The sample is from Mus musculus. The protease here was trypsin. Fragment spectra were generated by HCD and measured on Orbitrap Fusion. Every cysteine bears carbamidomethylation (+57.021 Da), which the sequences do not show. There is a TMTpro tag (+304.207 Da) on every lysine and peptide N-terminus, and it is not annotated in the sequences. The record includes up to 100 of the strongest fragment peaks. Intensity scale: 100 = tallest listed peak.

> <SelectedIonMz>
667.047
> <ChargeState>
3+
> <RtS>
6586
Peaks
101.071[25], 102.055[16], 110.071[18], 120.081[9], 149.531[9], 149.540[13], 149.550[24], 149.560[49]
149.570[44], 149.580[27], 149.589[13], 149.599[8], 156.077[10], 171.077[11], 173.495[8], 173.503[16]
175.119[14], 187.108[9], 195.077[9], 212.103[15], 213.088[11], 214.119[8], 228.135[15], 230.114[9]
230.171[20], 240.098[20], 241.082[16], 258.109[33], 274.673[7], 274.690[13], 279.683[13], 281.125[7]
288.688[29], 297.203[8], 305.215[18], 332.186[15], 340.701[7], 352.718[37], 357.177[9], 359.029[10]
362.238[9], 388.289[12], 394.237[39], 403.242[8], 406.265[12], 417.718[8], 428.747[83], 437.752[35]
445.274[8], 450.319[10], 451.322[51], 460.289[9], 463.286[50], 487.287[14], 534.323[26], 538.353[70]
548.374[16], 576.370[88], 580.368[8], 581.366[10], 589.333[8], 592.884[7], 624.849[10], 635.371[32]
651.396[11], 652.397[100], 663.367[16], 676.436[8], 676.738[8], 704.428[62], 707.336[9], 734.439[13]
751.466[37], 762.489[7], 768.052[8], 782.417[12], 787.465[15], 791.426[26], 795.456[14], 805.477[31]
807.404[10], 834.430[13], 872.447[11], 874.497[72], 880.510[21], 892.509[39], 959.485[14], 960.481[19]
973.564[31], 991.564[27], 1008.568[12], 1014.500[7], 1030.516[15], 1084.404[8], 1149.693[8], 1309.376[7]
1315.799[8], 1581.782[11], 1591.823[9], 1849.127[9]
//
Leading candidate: GTIQTSVQEVNSK, 0.99
Molecular formula: C73[13C]14H149N19[15N]4O29; Explained intensity: 42%; Backbone bonds with an ion: 12 of 12; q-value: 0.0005; Specificity: one end was not made by the enzyme; Stretches of unproven order: none
Fragment annotation:
* 451.322 = y1 +K
* 538.353 = y2 +S
* 652.397 = y3 +N
* 751.466 = y4 +V
* 880.510 = y5 +E
* 1008.568 = y6 +Q
* 362.238 = b1 +G
* 463.286 = b2 +T
* 576.370 = b3 +I
* 704.428 = b4 +Q
* 805.477 = b5 +T
* 892.509 = b6 +S
* 635.371 = y3-17
* 734.439 = y4-17
* 445.274 = b2-18
* 787.465 = b5-18
* 874.497 = b6-18
* 973.564 = b7-18
* 548.374 = a3
* 676.436 = a4
* 357.177 = internal-VQE
* 101.071 = imm Q
* 102.055 = imm E
* 305.215 = tag ion